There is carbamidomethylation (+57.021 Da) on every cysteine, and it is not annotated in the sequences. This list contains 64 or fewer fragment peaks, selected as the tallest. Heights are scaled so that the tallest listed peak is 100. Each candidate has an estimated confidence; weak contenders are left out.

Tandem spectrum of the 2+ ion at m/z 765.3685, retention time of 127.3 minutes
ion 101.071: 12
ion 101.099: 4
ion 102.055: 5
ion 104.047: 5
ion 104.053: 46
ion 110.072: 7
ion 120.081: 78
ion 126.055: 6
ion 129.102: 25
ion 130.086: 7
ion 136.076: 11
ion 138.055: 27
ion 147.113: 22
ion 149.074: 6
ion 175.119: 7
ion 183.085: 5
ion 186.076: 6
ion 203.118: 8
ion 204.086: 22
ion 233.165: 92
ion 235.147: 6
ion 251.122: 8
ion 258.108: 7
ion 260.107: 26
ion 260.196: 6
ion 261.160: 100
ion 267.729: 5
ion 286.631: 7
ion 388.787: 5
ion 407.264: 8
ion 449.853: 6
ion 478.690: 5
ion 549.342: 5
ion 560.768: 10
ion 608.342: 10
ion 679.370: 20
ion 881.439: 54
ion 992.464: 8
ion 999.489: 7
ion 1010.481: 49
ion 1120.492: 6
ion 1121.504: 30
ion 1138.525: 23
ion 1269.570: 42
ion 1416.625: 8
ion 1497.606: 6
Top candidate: IFMQESDASNFLK 0.99
Modifications: none | Chemical formula: C68H104N16O22S | Error: -0.5 ppm | Explained intensity: 79% | Bond coverage: 10 of 12 | From protein: Unique cartilage matrix-associated protein (Ucma, Q14BU0)
Interpreted peaks:
y1: 147.113
y2: 260.196
y3: 407.264
y5: 608.342
y6: 679.370
y8: 881.439
y9: 1010.481
y10: 1138.525
y11: 1269.570
y12: 1416.625
b2: 261.160
y1-18: 129.102
y1-17: 130.086
y9-18: 992.464
y10-17: 1121.504
y10-18(2+): 560.768
a2: 233.165
int QE: 258.108
int MQ: 260.107
imm(Q): 101.071
imm(E): 102.055
imm(M): 104.053
imm(F): 120.081

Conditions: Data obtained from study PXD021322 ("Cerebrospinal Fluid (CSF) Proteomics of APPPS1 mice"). This one is from Mus musculus. Sample conditions: material: cerebrospinal fluid; time: adult. Proteolysis: trypsin. Fragmentation by HCD; spectra measured on Q Exactive.